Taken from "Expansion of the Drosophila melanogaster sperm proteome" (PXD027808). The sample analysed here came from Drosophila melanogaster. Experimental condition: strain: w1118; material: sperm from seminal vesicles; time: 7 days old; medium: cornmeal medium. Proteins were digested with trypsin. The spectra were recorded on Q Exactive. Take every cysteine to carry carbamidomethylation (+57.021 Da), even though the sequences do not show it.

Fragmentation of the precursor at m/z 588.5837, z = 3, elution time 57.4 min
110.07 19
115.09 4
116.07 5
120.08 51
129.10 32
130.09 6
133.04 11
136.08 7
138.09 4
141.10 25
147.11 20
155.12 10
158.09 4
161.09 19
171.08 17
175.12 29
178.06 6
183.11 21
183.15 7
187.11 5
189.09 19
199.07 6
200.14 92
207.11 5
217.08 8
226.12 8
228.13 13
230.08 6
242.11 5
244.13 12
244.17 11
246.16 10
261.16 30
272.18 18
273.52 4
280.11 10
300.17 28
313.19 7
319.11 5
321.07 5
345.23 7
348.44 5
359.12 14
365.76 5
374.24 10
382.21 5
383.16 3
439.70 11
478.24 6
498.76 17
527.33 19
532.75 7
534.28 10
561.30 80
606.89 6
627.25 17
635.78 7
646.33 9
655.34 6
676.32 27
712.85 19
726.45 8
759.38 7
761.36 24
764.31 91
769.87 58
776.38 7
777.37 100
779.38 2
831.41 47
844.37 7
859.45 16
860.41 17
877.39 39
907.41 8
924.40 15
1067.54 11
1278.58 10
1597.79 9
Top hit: TSACCFLM[+15.9949]TDSEVAR (prob. 99%)
Bonds covered: 7 of 14; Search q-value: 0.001; Protein match: Male fertility factor kl5 (kl-5, Q5LJN5)
Peak assignments:
imm. F 120.08
imm. C(cam) 133.04
y1-17 158.09
a2 161.09
b2-18 171.08
y1 175.12
b2 189.09
b3-18 242.11
y2 246.16
internal SAC 319.11
y3 345.23
y5 561.30
y6 676.32
y7 777.37
y8-64 860.41